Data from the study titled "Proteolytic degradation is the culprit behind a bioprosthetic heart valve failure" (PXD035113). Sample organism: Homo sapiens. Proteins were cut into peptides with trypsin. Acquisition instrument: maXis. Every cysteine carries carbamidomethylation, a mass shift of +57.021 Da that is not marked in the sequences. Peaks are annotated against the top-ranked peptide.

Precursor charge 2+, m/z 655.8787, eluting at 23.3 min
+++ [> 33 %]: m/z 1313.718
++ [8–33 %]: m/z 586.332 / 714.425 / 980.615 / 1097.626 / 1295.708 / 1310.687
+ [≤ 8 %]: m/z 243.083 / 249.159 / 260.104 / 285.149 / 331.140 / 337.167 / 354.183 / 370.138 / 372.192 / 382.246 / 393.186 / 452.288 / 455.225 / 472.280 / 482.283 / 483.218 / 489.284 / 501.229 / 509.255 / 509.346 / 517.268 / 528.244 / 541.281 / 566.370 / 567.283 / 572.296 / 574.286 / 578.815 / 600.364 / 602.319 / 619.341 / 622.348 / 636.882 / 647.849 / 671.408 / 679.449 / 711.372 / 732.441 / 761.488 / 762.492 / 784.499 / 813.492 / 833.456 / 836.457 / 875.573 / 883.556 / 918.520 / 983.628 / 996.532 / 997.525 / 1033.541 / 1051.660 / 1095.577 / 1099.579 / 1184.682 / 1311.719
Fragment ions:
472.280	y5+
600.364	y6+ +K
671.408	y7+ +A
784.499	y8+ +L
883.556	y9+ +V
980.615	y10+ +P
1051.660	y11+ +A
260.104	b2+ +VC
331.140	b3+ +A
711.372	b7+
509.255	b5-H2O+
622.348	b6-H2O+
918.520	b9-H2O+
Peptide candidates: {"VCAPVLAKPGVIS": "99%"}
PTMs: only the fixed ones | Elemental formula: C59H103N15O16S | Monoisotopic mass: 1309.7428 Da | Mass error: +0.0 ppm | Backbone bonds with an ion: 7 of 12 | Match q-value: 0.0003 | Source protein: Collagen alpha-3(VI) chain (COL6A3, P12111) | Residues: 3161-3173 | Species: Homo sapiens | Measured neutral mass: 1309.743 Da | Termini: one end was not made by the enzyme | Stretches of unproven order: V1-C2, P9-S13